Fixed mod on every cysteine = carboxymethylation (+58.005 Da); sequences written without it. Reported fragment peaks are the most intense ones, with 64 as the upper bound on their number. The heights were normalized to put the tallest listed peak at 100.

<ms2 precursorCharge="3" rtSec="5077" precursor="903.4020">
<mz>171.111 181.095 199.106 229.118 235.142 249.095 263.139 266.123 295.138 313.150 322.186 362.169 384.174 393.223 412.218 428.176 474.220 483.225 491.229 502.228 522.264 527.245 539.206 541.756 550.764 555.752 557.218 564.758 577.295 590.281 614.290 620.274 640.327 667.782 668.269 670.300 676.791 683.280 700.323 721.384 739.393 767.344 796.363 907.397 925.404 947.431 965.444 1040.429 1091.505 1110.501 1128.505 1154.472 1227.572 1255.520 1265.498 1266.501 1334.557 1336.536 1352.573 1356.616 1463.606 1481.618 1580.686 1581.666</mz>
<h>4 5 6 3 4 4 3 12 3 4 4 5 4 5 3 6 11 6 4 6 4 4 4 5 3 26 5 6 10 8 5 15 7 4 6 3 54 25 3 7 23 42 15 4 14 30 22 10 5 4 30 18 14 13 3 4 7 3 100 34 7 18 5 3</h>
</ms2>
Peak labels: 322.19 is y(2) +FR, 393.22 is y(3) +A, 522.26 is y(4) +E, 683.28 is y(5) +C, 796.36 is y(6) +I, 925.40 is y(7) +E, 1040.43 is y(8) +D, 1154.47 is y(9) +N, 1255.52 is y(10) +T, 1352.57 is y(11) +P, 676.79 is y(11)²⁺, 1481.62 is y(12) +E, 1580.69 is y(13) +V, 266.12 is b(2) +HQ, 491.23 is b(4) +PQ, 620.27 is b(5) +E, 767.34 is b(6) +F, 384.17 is b(6)²⁺, 965.44 is b(8) +PT, 483.23 is b(8)²⁺, 1128.51 is b(9) +Y, 564.76 is b(9)²⁺, 1227.57 is b(10) +V, 614.29 is b(10)²⁺, 1356.62 is b(11) +E, 907.40 is y(7)-H2O, 1334.56 is y(11)-H2O, 667.78 is y(11)-H2O²⁺, 1463.61 is y(12)-H2O, 249.10 is b(2)-NH3, 947.43 is b(8)-H2O, 474.22 is b(8)-H2O²⁺, 1110.50 is b(9)-H2O, 555.75 is b(9)-H2O²⁺, 670.30 is b(11)-NH3²⁺, 171.11 is int(PT-CO), 181.10 is int(PT-H2O), 199.11 is int(PT), 229.12 is int(VE), 235.14 is int(YV-CO), 263.14 is int(YV), 295.14 is int(PTN-H2O), 313.15 is int(PTN), 362.17 is int(PTY), 428.18 is int(PTND), 502.23 is int(PQEF), 557.22 is int(PTNDE), 590.28 is int(PTYVE), 700.32 is int(PQEFPT)
Putative peptide: HQPQEFPTYVEPTNDEICEAFR, 99%
Modifications: only the fixed ones
Share of listed intensity explained: 88%
Backbone bonds with an ion: 17 of 21
Order taken from the database: H1-Q2, P3-Q4, P7-T8, F21-R22

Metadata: The origin of the sample is Homo sapiens. Conditions of this sample: strain: adipose-derived mesenchymal stromal cells; material: conditioned medium; treatment: none (resting); extract: proteins retained on 3 kDa filter. The protease used was trypsin. The mass spectrometer used for acquisition was Orbitrap Fusion.